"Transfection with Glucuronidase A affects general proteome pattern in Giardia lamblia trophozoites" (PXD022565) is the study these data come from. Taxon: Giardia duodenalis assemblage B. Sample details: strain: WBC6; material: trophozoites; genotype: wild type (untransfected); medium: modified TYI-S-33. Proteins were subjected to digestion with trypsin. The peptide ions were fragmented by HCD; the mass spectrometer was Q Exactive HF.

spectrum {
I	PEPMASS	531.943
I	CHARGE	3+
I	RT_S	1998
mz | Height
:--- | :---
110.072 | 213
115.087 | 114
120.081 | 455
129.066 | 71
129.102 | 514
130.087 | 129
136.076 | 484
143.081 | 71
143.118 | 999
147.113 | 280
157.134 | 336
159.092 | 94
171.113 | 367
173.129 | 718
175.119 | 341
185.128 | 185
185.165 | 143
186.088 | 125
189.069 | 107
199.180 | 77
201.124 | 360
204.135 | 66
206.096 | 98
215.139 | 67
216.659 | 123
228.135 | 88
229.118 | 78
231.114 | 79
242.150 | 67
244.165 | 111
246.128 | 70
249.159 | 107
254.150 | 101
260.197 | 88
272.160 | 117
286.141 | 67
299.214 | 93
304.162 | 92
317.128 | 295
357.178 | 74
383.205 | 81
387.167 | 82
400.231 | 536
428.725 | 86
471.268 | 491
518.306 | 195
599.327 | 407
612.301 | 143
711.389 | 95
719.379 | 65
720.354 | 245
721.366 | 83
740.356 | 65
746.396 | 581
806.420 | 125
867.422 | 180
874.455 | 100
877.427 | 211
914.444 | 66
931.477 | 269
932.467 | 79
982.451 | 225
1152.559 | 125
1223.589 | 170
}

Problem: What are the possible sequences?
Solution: AVTVAGLDFSDNEKK - confident, 99%

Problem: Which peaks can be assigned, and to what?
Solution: F immonium at 120.081 | y(1)-H2O at 129.102 | y(1)-NH3 at 130.087 | a(2) at 143.118 | y(1) at 147.113 | b(2) at 171.113 | internal VAG at 228.135 | internal AGL at 242.150 | a(3) at 244.165 | b(3)-H2O at 254.150 | b(3) at 272.160 | internal GLD at 286.141 | internal AGLD at 357.178 | y(11) 2+ at 612.301 | y(6) at 720.354 | y(7) at 867.422 | y(8) at 982.451 | y(10) at 1152.559 | y(11) at 1223.589

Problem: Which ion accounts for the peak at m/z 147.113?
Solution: The peak at m/z 147.113 belongs to y(1), i.e. the last residue (K), charge 1+.

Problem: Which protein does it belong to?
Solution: RAN binding protein 1/ Small GTPase (QR46_3515, A0A132NR53), residues 89 to 103.

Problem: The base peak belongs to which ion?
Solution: The peak at m/z 143.118 comes from a(2), that is, the first 2 residues (AV), charge 1+, minus CO.